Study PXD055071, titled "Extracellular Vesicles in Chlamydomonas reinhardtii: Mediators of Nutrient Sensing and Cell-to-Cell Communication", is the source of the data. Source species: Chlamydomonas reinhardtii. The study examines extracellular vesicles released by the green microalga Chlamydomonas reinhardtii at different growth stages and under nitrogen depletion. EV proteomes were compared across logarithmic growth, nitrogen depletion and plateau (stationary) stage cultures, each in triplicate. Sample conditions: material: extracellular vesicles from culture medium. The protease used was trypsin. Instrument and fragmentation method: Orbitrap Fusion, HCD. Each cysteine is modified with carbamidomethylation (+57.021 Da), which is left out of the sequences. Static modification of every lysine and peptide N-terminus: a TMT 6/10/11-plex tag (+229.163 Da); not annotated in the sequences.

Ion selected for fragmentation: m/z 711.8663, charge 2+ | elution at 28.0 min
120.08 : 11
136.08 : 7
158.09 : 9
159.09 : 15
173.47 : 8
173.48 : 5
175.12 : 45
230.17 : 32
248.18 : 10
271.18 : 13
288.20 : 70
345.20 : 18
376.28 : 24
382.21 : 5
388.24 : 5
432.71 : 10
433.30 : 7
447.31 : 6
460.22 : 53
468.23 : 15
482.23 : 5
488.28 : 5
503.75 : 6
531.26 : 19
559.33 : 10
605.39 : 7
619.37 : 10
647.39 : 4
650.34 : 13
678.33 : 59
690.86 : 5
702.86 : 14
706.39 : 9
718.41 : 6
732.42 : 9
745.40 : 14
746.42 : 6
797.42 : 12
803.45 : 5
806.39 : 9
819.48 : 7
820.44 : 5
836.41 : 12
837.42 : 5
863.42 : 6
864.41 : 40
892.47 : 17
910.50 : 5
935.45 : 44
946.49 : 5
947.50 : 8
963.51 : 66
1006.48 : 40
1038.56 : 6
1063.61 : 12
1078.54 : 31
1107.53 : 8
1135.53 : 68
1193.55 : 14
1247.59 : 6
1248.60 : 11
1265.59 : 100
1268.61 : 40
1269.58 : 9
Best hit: DDAFWAAELR, 99%
Modified residues: only the fixed ones
Chemical formula: C62[13C]4H96N15[15N]O19
Precursor error: +2.7 ppm
Source protein: Protease Do-like PDZ domain-containing protein (CHLRE_14g617600v5, A8HNV3)
Organism: Chlamydomonas reinhardtii
Residues whose order the peaks leave open: none
Peak labels: immonium F 120.08; y1-NH3 158.09; immonium W 159.09; y1 175.12; cleaved tag 230.17; y2-NH3 271.18; y2 288.20; b1 345.20; b2 460.22; y4 488.28; b3 531.26; y5 559.33; a4 650.34; b4 678.33; precursor-H2O^2 702.86; y6 745.40; b5 864.41; y7 892.47; b6 935.45; y8 963.51; b7 1006.48; y9 1078.54; a8 1107.53; b8 1135.53; b9 1248.60